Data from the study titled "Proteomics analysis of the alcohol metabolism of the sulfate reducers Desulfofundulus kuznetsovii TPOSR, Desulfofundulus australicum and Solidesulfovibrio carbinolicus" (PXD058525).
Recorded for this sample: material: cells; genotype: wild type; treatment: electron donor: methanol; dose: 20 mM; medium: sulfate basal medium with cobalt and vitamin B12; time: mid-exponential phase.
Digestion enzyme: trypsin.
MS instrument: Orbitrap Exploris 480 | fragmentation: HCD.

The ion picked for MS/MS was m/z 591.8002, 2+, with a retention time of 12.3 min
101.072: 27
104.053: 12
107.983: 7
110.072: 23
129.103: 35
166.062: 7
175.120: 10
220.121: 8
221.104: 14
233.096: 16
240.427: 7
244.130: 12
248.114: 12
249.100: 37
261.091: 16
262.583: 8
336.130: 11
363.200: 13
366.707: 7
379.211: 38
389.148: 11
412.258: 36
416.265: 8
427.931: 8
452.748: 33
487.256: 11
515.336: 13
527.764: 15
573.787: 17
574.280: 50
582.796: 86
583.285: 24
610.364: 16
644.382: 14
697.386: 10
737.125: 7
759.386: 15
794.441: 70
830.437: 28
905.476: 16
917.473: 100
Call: QHSADEVLQR
Match probability: 0.99
Mods: none
Chemical formula: C48H79N17O18
Precursor mass error: +5.9 ppm
Share of listed intensity explained: 47%
Cleavages seen: 8 of 9
Protein: Acriflavine resistance protein B (C3Y92_04840, A0A4P6HJH1)
Residues whose order the peaks leave open: L8-Q9
Fragment matches: 917.47 y8 | 582.80 precursor-H2O^2+ | 249.10 b2-NH3 | 830.44 y7 | 101.07 a1 | 583.29 precursor-NH3^2+ | 110.07 Imm-H | 759.39 y6 | 527.76 y9^2+ | 644.38 y5 | 515.34 y4 | 248.11 b2-H2O | 336.13 b3-NH3 | 175.12 y1 | 416.27 y3